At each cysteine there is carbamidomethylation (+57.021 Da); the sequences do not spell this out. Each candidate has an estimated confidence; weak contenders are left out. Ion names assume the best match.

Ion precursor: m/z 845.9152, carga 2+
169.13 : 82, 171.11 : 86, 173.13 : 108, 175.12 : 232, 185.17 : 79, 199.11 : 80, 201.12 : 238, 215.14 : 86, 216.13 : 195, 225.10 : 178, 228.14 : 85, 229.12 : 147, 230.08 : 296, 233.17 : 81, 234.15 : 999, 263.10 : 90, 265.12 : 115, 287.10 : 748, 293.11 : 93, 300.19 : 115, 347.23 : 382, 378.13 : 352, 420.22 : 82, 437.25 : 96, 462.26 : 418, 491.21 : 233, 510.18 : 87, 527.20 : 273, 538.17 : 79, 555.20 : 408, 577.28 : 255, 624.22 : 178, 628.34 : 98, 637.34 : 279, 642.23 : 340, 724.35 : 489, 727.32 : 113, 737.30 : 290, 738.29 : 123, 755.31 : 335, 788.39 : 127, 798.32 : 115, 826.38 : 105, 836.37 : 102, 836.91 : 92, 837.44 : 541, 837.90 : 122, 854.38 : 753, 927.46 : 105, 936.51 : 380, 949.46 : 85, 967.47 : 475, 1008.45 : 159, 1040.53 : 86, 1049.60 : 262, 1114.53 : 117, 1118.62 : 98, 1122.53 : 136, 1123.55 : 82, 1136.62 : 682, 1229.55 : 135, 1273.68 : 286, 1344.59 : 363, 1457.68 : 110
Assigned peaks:
234.15 → y2
347.23 → y3
462.26 → y4
577.28 → y5
724.35 → y6
837.44 → y7
936.51 → y8
1049.60 → y9
1273.68 → y11
637.34 → y11^2
788.39 → y14^2
230.08 → b2
287.10 → b3
642.23 → b6
755.31 → b7
854.38 → b8
967.47 → b9
1344.59 → b12
1457.68 → b13
216.13 → y2-18
628.34 → y11-18^2
624.22 → b6-18
737.30 → b7-18
738.29 → b7-17
836.37 → b8-18
949.46 → b9-18
727.32 → a7
836.91 → precursor-18^2
173.13 → internal LS-28
201.12 → internal LS
225.10 → internal H[Oxidation]A
229.12 → internal DL
263.10 → internal FD
378.13 → internal FDD
437.25 → internal H[Oxidation]ALV
491.21 → internal IFDD
Peptide call: DNGMH[Oxidation]ALVIFDDLSK
P(correct): 90%
Alternative assignments: DNGM[Oxidation]HALVIFDDLSK (prob. 10%)
The doubt is over which residue is modified.
Chemical formula: C73H115N19O25S
Calculated monoisotopic mass: 1689.8032 Da
Mass error: +7.5 ppm
Measured neutral mass: 1689.816 Da
Order not fixed by the main ion series: H5-A6, S14-K15

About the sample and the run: The peptides result from digestion with trypsin. The mass spectrometer was Q Exactive.